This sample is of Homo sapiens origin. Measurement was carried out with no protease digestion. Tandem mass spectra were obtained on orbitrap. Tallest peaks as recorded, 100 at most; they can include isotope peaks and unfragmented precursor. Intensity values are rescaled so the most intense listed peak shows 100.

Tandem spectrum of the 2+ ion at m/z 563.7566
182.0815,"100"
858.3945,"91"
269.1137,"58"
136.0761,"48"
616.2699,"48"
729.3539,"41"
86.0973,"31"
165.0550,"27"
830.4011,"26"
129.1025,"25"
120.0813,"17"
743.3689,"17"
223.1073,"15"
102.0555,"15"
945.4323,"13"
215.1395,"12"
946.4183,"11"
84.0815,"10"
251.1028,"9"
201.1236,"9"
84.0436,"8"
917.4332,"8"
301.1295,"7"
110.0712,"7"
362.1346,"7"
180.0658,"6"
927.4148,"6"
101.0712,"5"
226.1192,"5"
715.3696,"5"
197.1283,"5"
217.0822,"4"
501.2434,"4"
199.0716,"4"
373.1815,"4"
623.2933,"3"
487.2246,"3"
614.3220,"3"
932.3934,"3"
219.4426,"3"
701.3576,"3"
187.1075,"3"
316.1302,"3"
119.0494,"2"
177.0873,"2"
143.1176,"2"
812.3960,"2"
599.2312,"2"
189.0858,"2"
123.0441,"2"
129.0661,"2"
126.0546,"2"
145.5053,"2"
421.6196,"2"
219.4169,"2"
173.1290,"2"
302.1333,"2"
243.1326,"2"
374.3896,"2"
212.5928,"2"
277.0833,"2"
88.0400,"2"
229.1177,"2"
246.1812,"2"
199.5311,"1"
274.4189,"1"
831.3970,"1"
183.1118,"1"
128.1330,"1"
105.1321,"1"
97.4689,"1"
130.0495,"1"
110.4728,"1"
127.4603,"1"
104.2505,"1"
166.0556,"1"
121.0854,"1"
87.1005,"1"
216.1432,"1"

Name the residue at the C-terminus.
Residue: tyrosine (Y).

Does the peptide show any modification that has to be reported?
No modifications to list.

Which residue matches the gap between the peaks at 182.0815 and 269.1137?
The gap comes to 87.0322. The residue that fits is serine (S), residue mass 87.0320.

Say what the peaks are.
182.08 (y1 +Y) | 269.11 (y2 +S) | 217.08 (b2 +DT) | 373.18 (b3 +R) | 487.22 (b4 +N) | 616.27 (b5 +E) | 729.35 (b6 +L) | 858.39 (b7 +E) | 945.43 (b8 +S) | 251.10 (y2-18) | 199.07 (b2-18) | 927.41 (b8-18) | 88.04 (a1) | 189.09 (a2) | 701.36 (a6) | 830.40 (a7) | 917.43 (a8) | 215.14 (internal EL-28) | 243.13 (internal EL) | 501.24 (internal TRNE) | 84.04 (imm. E-18) | 86.10 (imm. L/I) | 102.06 (imm. E) | 136.08 (imm. Y) | 87.10 (imm. L/I M+1) | 216.14 (internal EL-28 M+1) | 831.40 (a7 M+1)

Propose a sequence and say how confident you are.
DTRNELESY
Confidence: near certain, 99%

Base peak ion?
The peak at m/z 182.0815 is y1: the last residue (Y), charge 1+.

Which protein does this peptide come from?
Endoplasmic reticulum chaperone BiP (HSPA5, P11021), residues 560 to 568.